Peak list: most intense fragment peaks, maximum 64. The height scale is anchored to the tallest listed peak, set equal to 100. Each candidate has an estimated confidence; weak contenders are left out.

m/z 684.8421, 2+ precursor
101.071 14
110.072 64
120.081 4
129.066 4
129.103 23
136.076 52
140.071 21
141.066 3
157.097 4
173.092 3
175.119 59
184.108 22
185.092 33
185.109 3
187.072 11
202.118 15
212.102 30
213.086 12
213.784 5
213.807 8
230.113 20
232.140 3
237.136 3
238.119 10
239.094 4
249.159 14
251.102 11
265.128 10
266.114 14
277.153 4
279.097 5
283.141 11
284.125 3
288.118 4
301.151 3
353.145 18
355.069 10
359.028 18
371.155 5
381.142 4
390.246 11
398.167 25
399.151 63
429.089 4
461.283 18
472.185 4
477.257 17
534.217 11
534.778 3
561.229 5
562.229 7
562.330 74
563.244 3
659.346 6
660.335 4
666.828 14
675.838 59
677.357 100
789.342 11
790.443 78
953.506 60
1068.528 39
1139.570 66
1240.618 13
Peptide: QTADYLDTASKR (secure)
Monoisotopic mass: 1367.6681 Da
Share of listed intensity explained: 73%
Bond coverage: 10 of 11
Residues whose order the peaks leave open: S10-K11
Fragment annotation: {"101.071": "a1", "136.076": "immonium Y", "173.092": "internal TA", "175.119": "y1", "187.072": "internal AD", "202.118": "a2", "212.102": "b2-H2O", "213.086": "b2-NH3", "230.113": "b2", "249.159": "internal YL-CO", "251.102": "internal DY-CO", "277.153": "internal YL", "279.097": "internal DY", "283.141": "b3-H2O", "284.125": "b3-NH3", "288.118": "internal TAD", "301.151": "b3", "390.246": "y3", "398.167": "b4-H2O", "399.151": "b4-NH3", "461.283": "y4", "477.257": "y8(2+)", "561.229": "b5-H2O", "562.330": "y5", "659.346": "y6-H2O", "660.335": "y6-NH3", "675.838": "precursor-H2O(2+)", "677.357": "y6", "789.342": "b7-H2O", "790.443": "y7", "953.506": "y8", "1068.528": "y9", "1139.570": "y10", "1240.618": "y11"}

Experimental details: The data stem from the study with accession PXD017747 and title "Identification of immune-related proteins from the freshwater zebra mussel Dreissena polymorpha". Sample source (organism): Dreissena polymorpha. Cleavage enzyme: trypsin. The instrument used was Q Exactive HF.